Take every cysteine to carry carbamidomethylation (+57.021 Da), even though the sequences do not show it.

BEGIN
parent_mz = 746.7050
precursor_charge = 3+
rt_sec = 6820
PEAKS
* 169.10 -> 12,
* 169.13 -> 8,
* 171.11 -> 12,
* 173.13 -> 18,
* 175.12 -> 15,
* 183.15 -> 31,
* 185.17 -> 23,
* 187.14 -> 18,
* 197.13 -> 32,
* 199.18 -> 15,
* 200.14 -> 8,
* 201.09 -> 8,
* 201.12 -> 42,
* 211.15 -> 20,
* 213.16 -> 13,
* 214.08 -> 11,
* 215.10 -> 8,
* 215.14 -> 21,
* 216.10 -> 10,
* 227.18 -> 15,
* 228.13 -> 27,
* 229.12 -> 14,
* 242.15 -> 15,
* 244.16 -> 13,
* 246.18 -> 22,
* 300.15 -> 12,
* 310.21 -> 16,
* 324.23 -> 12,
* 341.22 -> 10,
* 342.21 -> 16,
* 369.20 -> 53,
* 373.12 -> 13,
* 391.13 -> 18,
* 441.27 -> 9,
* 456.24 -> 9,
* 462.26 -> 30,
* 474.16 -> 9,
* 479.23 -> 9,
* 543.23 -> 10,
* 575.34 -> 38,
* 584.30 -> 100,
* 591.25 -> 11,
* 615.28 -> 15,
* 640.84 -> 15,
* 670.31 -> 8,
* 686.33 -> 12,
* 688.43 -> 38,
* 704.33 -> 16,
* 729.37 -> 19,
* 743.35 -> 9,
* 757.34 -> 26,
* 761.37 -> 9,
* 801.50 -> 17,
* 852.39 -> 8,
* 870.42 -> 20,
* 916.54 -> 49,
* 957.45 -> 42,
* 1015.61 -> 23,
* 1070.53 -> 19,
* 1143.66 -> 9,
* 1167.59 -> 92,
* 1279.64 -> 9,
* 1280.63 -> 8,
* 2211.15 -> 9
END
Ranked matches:
#1 VTCETLGCSSGAVDIIITDVK 99%
Theoretical neutral mass: 2237.0919 Da
Precursor mass error: +0.6 ppm
Explained intensity: 33%
Backbone bonds with an ion: 11 of 20
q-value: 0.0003
Protein match: Tautomerase (Rmet_0808, Q1LQ82)
Protein positions: 27-47
Measured neutral mass: 2237.093 Da
Order taken from the database: V1-T2, C3-T5, G7-S10, G11-A12, T18-D19, V20-K21
Assigned peaks: {"246.18": "y2", "462.26": "y4", "575.34": "y5", "688.43": "y6", "801.50": "y7", "916.54": "y8", "1015.61": "y9", "1143.66": "y11", "201.12": "b2", "591.25": "b5", "704.33": "b6", "686.33": "b6-H2O", "743.35": "b7-H2O", "173.13": "a2", "216.10": "internal-SGA", "228.13": "internal-GAV", "342.21": "internal-DII", "373.12": "internal-TCE-H2O", "391.13": "internal-TCE"}

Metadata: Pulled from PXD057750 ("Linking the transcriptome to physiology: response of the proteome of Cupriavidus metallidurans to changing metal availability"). The sample was obtained from Cupriavidus metallidurans CH34. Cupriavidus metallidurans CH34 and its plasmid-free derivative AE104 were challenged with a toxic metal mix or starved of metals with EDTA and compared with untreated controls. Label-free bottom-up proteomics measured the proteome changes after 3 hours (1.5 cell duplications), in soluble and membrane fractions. Sample details: medium: Tris-buffered mineral salt medium with sodium gluconate. Digestion protease: trypsin. Setup: Orbitrap Exploris 480, HCD.